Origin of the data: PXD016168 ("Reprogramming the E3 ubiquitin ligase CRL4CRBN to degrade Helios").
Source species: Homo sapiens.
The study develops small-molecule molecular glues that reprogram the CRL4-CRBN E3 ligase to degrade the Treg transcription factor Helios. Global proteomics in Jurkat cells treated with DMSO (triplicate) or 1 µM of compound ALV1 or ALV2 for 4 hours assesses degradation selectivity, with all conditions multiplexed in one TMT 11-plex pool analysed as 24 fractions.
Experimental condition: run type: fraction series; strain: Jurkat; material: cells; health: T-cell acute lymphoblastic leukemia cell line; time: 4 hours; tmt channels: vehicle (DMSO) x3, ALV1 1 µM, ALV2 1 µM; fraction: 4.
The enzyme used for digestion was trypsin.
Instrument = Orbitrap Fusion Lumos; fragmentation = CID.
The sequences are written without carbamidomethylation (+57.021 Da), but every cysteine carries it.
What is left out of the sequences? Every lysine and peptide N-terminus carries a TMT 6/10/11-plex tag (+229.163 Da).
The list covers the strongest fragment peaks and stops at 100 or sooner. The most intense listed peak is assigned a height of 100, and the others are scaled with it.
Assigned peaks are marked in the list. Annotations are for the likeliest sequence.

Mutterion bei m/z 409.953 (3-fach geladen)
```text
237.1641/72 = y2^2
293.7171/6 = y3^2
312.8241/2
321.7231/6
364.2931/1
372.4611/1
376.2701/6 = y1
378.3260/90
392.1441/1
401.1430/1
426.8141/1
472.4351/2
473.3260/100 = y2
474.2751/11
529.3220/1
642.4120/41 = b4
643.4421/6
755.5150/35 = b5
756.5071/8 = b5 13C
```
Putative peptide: VISLLPK
Confidence: about even, 60%
Alternatives: VVTIIPK (less likely, 5%)
The evidence is split between these peptides.